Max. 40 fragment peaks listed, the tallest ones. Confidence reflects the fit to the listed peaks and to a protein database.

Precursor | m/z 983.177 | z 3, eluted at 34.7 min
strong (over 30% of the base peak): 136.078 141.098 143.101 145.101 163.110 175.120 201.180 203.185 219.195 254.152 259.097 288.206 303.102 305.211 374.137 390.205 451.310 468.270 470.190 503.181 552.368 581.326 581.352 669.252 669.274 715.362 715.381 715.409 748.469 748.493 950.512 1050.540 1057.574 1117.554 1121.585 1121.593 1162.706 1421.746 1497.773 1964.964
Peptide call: [iTRAQ8plex]-YLPQDEAVAAGLGADDGGLDPVESQR
Est. probability: 90%
PTMs: an iTRAQ 8-plex tag on the N-terminus | Formula: C119[13C]7H199N34[15N]O46 | Calculated monoisotopic mass: 2946.4514 Da | Bond coverage: 7 of 25 | Protein's organism: Arachis hypogaea | Order not fixed by the main ion series: P3-E6, V8-D20, P21-E23, S24-Q25
Annotated peaks:
- immonium Y, 136.08
- y1, 175.12
- intact tag, 305.21
- y3, 390.21
- b1, 468.27
- int(PQDE), 470.19
- b2, 581.35
- y6, 715.38
- b6, 1050.54
- b7, 1121.59

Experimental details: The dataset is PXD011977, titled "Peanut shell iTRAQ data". The biological material was derived from Arachis hypogaea. Proteolytic enzyme: trypsin. Mass spectrometer used: TripleTOF 5600.